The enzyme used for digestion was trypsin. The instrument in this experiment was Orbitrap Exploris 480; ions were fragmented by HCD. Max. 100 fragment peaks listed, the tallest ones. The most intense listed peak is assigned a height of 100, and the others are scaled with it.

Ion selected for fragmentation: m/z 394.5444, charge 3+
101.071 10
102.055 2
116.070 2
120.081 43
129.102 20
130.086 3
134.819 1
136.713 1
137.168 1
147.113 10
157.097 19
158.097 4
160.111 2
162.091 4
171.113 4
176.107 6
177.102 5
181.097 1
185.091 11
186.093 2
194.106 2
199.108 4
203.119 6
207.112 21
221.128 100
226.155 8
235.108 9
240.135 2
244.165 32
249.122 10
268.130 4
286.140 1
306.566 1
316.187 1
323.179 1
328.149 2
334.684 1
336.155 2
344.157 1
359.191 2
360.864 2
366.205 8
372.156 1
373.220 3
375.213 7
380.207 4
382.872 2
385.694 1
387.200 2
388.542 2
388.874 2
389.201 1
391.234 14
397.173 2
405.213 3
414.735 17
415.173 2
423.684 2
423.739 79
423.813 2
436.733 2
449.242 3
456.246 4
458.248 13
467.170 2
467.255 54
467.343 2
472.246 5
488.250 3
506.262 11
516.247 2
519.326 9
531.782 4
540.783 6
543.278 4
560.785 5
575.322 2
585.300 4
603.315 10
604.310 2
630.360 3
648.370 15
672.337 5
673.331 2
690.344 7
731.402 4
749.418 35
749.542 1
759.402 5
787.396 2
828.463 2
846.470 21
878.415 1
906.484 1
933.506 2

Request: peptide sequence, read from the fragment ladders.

The precursor at m/z 394.5444 with charge 3+ has a neutral mass of 1180.611 Da.

The y ions, taken from the C-terminus, build up from water plus a proton (19.018):
y1 147.113: +128.095 = K
y2 244.165: +97.052 = P
y3 391.234: +147.069 = F
y4 519.326: +128.092 = K
y5 648.370: +129.044 = E
y6 749.418: +101.048 = T
y7 846.470: +97.052 = P
y8 933.506: +87.036 = S
Final y -> MH+: 248.11 = a gap consistent with F + T

For the b series, read from the N-terminus and start from a proton (1.007):
b2 249.122: +248.115 = a gap consistent with F + T
b3 336.155: +87.033 = S

Combined: <248.115>SPTEKFPK. These steps give only the mass of each gap.

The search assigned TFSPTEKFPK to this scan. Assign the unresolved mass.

The gap of 248.115 is TF, calculated 248.116.
Total: 1180.613 Da calculated, 1180.611 Da from the precursor.

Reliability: 0.99
Fragment assignments: 102.055 -> E immonium; 120.081 -> F immonium; 129.102 -> y1-H2O; 130.086 -> y1-NH3; 147.113 -> y1; 157.097 -> internal SP-CO; 171.113 -> internal PT-CO; 181.097 -> internal PT-H2O; 185.091 -> internal SP; 186.093 -> internal SP 13C; 199.108 -> internal PT; 207.112 -> internal FS-CO; 221.128 -> a2; 226.155 -> y2-H2O; 235.108 -> internal FS; 244.165 -> y2; 249.122 -> b2; 268.130 -> internal SPT-H2O; 286.140 -> internal SPT; 328.149 -> internal PTE; 336.155 -> b3; 359.191 -> internal TEK; 360.864 -> y9^3+; 366.205 -> y6-H2O^2+; 373.220 -> y3-H2O; 375.213 -> y6^2+; 387.200 -> internal EKF-H2O; 388.542 -> precursor-H2O^3+; 388.874 -> precursor-H2O^3+ 13C; 391.234 -> y3; 405.213 -> internal EKF; 414.735 -> y7-H2O^2+; 423.739 -> y7^2+; 456.246 -> internal PTEK; 458.248 -> y8-H2O^2+; 467.255 -> y8^2+; 506.262 -> internal TEKF; 516.247 -> b5-H2O; 519.326 -> y4; 531.782 -> y9-H2O^2+; 603.315 -> internal PTEKF; 630.360 -> y5-H2O; 648.370 -> y5; 731.402 -> y6-H2O; 749.418 -> y6; 828.463 -> y7-H2O; 846.470 -> y7; 933.506 -> y8